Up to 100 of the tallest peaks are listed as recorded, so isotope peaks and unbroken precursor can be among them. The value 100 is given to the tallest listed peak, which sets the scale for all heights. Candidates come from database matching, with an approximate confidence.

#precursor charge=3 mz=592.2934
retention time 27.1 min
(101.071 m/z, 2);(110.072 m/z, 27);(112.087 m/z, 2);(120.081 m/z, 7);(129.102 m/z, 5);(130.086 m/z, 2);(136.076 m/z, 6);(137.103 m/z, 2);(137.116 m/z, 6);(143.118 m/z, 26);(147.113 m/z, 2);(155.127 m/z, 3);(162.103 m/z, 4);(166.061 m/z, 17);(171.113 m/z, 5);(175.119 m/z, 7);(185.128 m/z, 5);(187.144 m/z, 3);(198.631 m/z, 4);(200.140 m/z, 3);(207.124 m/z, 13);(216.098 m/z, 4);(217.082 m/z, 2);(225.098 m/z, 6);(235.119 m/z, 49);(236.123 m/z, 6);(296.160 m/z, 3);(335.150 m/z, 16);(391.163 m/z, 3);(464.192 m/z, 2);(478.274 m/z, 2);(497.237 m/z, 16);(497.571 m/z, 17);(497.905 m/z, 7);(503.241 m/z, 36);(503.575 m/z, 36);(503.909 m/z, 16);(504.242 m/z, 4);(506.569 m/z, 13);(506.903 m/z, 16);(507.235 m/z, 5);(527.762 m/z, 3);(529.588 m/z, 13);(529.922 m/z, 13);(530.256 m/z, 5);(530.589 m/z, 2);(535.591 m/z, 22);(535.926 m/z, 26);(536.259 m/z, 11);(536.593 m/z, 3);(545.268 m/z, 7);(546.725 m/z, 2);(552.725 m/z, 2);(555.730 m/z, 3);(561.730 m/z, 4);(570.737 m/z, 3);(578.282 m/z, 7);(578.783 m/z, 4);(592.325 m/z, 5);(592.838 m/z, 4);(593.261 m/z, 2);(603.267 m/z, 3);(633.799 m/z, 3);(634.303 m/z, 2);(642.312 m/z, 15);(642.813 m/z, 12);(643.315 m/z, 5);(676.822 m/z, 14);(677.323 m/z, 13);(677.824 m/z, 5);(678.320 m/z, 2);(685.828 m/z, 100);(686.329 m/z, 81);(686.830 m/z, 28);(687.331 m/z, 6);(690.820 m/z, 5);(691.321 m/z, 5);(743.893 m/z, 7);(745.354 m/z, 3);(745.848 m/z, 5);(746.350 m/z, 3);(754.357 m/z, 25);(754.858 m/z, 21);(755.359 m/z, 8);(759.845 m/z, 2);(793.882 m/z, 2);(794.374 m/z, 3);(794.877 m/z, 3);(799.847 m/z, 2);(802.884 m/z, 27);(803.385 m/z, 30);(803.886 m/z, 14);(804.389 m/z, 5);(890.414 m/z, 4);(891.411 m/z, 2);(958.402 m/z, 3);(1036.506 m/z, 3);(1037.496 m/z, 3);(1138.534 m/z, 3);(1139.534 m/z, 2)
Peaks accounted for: 175.119 -> y1+, 335.150 -> y2+, 464.192 -> y3+, 527.762 -> y8++, 578.282 -> y9++, 642.312 -> y10++, 685.828 -> y11++, 754.357 -> y12++, 503.241 -> y12+++, 802.884 -> y13++, 535.591 -> y13+++, 171.113 -> b2+, 603.267 -> y4-NH3+, 803.385 -> y6-NH3+, 890.414 -> y7-NH3+, 1036.506 -> y8-H2O+, 633.799 -> y10-NH3++, 676.822 -> y11-H2O++, 745.354 -> y12-H2O++, 745.848 -> y12-NH3++, 793.882 -> y13-H2O++, 794.374 -> y13-NH3++, 143.118 -> a2+, 207.124 -> internal PH-CO, 216.098 -> internal SQ, 225.098 -> internal HS, 235.119 -> internal PH, 101.071 -> imm. Q, 110.072 -> imm. H, 112.087 -> imm. R-NH3, 120.081 -> imm. F, 236.123 -> internal PH isotope, 503.575 -> y12+++ isotope, 503.909 -> y12+++ 2nd isotope, 504.242 -> y12+++ 3rd isotope, 535.926 -> y13+++ isotope, 536.259 -> y13+++ 2nd isotope, 536.593 -> y13+++ 3rd isotope, 578.783 -> y9++ isotope, 634.303 -> y10-NH3++ isotope, 642.813 -> y10++ isotope, 643.315 -> y10++ 2nd isotope, 677.323 -> y11-H2O++ isotope, 677.824 -> y11-H2O++ 2nd isotope, 678.320 -> y11-H2O++ 3rd isotope, 686.329 -> y11++ isotope, 686.830 -> y11++ 2nd isotope, 687.331 -> y11++ 3rd isotope, 746.350 -> y12-NH3++ isotope, 754.858 -> y12++ isotope, 755.359 -> y12++ 2nd isotope, 794.877 -> y13-NH3++ isotope, 804.389 -> y6-NH3+ isotope, 891.411 -> y7-NH3+ isotope
Peptide call: GIPHSQTFSSIREC[+57.0215]R - 0.99
PTMs: carbamidomethylation on C14
Calculated monoisotopic mass: 1773.8581 Da
Error: +0.2 ppm
Explained intensity: 75%
Cleavages seen: 9 of 14
From protein: SLAIN motif-containing protein 1 (SLAIN1, Q8ND83)
Protein positions: 348-362
Taxon: Homo sapiens
Precursor neutral mass: 1773.858 Da
Order not fixed by the main ion series: G1-I2, F8-R12

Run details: The sample was obtained from Homo sapiens. The sample: strain: HEK293; material: cells; extract: total proteome; method: SILAC labelling; fraction: 04. Digested with trypsin. How were the ions fragmented? By HCD.